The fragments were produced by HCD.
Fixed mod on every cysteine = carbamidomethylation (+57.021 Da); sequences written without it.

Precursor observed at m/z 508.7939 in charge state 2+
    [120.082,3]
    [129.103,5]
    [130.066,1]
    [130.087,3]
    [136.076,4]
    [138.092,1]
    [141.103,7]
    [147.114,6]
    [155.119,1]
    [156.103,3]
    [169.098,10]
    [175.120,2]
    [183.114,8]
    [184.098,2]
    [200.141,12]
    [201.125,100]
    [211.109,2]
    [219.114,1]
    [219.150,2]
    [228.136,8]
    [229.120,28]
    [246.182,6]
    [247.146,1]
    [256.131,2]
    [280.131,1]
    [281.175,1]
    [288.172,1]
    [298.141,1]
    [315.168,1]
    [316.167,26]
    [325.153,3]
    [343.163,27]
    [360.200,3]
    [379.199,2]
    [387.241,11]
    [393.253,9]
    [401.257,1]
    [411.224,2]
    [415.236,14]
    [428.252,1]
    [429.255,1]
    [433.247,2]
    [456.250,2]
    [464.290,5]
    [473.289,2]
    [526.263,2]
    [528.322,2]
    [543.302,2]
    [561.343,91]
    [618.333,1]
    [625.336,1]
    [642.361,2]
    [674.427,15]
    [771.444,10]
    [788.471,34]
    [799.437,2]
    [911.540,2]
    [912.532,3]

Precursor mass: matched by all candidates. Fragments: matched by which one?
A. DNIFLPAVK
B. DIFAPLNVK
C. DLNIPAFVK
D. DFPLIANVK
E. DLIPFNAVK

Answer: C, DLNIPAFVK.

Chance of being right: 99%
What each peak is: 147.11 (y1) | 246.18 (y2) | 393.25 (y3) | 464.29 (y4) | 561.34 (y5) | 281.18 (y5(2+)) | 674.43 (y6) | 788.47 (y7) | 229.12 (b2) | 343.16 (b3) | 456.25 (b4) | 129.10 (y1-18) | 130.09 (y1-17) | 771.44 (y7-17) | 211.11 (b2-18) | 325.15 (b3-18) | 201.13 (a2) | 315.17 (a3) | 428.25 (a4) | 141.10 (internal PA-28) | 169.10 (internal PA) | 200.14 (internal LN-28) | 219.11 (internal AF) | 219.15 (internal FV-28) | 228.14 (internal LN) | 247.15 (internal FV) | 316.17 (internal PAF) | 415.24 (internal PAFV) | 429.26 (internal IPAF) | 120.08 (Imm-F)